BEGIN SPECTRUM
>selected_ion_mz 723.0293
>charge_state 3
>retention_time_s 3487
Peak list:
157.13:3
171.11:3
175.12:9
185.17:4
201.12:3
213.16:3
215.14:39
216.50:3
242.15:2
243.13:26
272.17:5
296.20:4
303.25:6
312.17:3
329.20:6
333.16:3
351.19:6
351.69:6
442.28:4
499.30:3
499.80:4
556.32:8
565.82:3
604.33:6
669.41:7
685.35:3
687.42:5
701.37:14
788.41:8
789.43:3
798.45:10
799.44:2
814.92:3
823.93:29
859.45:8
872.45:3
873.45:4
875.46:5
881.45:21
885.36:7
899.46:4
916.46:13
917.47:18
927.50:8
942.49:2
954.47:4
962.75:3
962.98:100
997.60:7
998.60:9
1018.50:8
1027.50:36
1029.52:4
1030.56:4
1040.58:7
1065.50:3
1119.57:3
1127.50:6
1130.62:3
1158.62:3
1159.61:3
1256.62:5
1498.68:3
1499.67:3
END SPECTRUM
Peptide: IEYDAYRTDLEELNLGPR, 0.99
Mods: none; Molecular formula: C95H147N25O33; Precursor mass error: +3.1 ppm; Cleavages seen: 14 of 17; Protein match: Arfaptin-1 (ARFIP1, P53367); Precursor neutral mass: 2166.066 Da; Residues the ladder does not order: Y6-D9
Labelled peaks:
ion	m/z
y1	175.12
y2	272.17
y3	329.20
y4	442.28
y5	556.32
y6	669.41
y7	798.45
y8	927.50
y9	1040.58
y13^2	788.41
y14^2	823.93
y15^2	881.45
y16^2	962.98
y17^2	1027.50
b2	243.13
b9	1127.50
b12	1498.68
y3-NH3	312.17
y14-H2O^2	814.92
y15-H2O^2	872.45
y16-NH3^2	954.47
y17-H2O^2	1018.50
a2	215.14
internal-LG	171.11
b12+i	1499.67

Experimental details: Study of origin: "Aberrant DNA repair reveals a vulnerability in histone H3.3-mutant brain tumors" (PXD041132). The sample analysed here came from Homo sapiens. Experimental condition: strain: U2OS; material: cells (histone gel bands from total extract). The protease used was trypsin. Data were collected with HCD fragmentation on Q Exactive HF.